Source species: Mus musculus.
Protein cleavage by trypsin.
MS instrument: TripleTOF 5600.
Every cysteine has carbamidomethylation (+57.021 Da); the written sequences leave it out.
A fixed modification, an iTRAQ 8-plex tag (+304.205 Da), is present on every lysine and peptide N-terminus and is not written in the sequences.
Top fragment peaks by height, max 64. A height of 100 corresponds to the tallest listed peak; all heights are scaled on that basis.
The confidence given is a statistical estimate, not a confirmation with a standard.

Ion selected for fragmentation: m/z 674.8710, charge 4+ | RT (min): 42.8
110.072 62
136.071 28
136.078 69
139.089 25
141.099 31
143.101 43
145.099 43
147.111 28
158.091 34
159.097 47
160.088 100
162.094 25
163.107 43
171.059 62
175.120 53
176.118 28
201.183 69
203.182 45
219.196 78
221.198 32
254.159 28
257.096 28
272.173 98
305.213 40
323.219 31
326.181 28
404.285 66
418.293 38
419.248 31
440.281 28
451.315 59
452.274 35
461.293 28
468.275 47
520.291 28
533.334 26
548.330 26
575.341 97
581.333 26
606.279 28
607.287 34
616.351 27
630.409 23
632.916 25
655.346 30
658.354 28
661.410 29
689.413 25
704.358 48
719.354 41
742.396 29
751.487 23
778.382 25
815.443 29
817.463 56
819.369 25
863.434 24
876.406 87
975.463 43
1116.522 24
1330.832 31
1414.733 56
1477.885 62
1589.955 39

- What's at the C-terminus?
  It is arginine (R).

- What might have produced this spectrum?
  #1 VGNIEIKDLMVGDEASELR [confident]

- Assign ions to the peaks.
  158.09 → y1-NH3
175.12 → y1
305.21 → intact tag
404.29 → b1
575.34 → b3
704.36 → y6
817.46 → b5
819.37 → y7
876.41 → y8
975.46 → y9
1477.89 → b8